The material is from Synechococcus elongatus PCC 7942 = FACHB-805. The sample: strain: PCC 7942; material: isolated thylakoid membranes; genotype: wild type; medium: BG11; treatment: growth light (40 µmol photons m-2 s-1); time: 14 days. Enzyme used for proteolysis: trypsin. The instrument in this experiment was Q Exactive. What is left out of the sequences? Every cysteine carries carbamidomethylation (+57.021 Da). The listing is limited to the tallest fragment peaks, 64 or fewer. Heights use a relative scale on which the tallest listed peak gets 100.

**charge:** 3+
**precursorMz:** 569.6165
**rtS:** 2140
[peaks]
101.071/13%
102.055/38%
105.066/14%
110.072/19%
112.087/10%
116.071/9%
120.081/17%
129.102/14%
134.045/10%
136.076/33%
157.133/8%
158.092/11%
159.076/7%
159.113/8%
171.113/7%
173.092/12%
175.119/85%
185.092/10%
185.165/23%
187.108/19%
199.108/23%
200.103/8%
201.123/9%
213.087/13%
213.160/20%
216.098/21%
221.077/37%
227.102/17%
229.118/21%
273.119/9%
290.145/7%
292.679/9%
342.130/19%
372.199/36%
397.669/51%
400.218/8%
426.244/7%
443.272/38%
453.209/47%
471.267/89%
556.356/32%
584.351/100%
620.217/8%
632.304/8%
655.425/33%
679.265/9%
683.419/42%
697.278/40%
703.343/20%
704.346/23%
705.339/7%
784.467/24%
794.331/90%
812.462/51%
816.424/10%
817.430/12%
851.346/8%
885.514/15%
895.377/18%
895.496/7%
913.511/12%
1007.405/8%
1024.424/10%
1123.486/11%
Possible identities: {"RSQVIVETPEDYDR": 0.99}
Modifications: none | Chemical formula: C72H115N21O27 | Theoretical neutral mass: 1705.8271 Da | Share of listed intensity explained: 78% | Bonds covered: 10 of 13 | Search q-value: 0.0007 | Source protein: Cytochrome c oxidase subunit 2 (Synpcc7942_2602, Q31JY7) | Protein positions: 260-273 | Taxon: Synechococcus elongatus | Precursor neutral mass: 1705.828 Da | Stretches of unproven order: R1-Q3, E10-D11
Ion assignments: [(584.35, "b5"), (794.33, "y6"), (471.27, "b4"), (175.12, "y1"), (812.46, "b7"), (397.67, "y6++"), (453.21, "y3"), (683.42, "b6"), (697.28, "y5"), (443.27, "a4"), (102.06, "Imm-E"), (372.20, "b3"), (655.43, "a6"), (136.08, "Imm-Y"), (556.36, "a5"), (784.47, "a7"), (199.11, "int. TP"), (185.17, "int. VI-CO"), (216.10, "int. SQ"), (229.12, "int. VE"), (213.16, "int. VI"), (342.13, "int. PED"), (895.38, "y7"), (227.10, "int. PE"), (885.51, "a8"), (101.07, "Imm-Q"), (913.51, "b8"), (158.09, "y1-NH3"), (1123.49, "y9"), (1024.42, "y8"), (112.09, "Imm-R-NH3"), (679.27, "y5-H2O"), (273.12, "y2-NH3"), (292.68, "b5++"), (201.12, "int. VE-CO"), (620.22, "int. PEDYD"), (895.50, "b8-H2O"), (290.15, "y2"), (171.11, "int. TP-CO")]